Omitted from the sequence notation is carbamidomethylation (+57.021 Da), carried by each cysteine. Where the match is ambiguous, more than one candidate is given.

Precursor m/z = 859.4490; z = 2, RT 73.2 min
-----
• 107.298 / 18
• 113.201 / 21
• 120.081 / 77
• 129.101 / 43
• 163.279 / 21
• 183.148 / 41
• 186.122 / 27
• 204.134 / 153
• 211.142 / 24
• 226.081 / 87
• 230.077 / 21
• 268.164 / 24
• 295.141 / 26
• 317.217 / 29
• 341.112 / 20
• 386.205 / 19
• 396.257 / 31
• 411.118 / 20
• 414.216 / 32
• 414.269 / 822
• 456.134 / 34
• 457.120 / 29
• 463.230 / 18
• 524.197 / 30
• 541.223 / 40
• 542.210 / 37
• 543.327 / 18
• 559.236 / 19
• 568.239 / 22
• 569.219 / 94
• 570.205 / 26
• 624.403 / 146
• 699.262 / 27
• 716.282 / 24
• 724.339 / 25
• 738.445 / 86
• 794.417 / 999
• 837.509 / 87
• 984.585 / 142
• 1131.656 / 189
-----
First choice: ENDN[Deamidated]LFFVNPIPLGK (80%); ENDNLFFVNPIPLGK as its M+1 isotope (5%)
A deamidated peptide is hard to tell from a heavier isotope of the unmodified one.
Neutral mass: 1716.883 Da
Annotation for the first candidate: 204.134 [y2], 317.217 [y3], 414.269 [y4], 624.403 [y6], 738.445 [y7], 837.509 [y8], 984.585 [y9], 1131.656 [y10], 129.101 [y1-H2O], 186.122 [y2-H2O], 396.257 [y4-H2O], 226.081 [b2-H2O], 341.112 [b3-H2O], 456.134 [b4-H2O], 457.120 [b4-NH3], 569.219 [b5-H2O], 570.205 [b5-NH3], 716.282 [b6-H2O], 183.148 [internal PI-CO], 211.142 [internal PI], 230.077 [internal ND], 268.164 [internal PLG], 295.141 [internal FF], 120.081 [Imm-F]

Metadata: This sample is of Homo sapiens origin. The sample: material: ejaculated spermatozoa. Peptides were produced with trypsin as the protease. Fragmentation technique: HCD.